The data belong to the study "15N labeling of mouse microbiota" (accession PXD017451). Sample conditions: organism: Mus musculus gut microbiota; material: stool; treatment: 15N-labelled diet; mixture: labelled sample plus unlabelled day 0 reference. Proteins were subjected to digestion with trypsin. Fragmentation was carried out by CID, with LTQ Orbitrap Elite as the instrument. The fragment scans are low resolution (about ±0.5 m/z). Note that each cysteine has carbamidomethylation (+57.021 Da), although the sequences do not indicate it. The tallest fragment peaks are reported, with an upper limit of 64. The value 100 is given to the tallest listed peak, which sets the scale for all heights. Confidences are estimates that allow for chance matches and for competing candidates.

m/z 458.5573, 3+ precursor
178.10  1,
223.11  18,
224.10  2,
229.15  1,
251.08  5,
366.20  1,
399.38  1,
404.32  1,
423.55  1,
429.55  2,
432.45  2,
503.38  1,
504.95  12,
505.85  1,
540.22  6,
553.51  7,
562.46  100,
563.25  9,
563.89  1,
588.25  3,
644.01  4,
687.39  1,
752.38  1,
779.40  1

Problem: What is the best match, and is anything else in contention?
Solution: SYDTKFEEINK
Confidence in the match: very high, 99%

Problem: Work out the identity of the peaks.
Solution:
mz,ion
562.46,y_9²⁺
223.11,a_2
504.95,y_8²⁺
553.51,y_9-H2O²⁺
251.08,b_2
644.01,y_10²⁺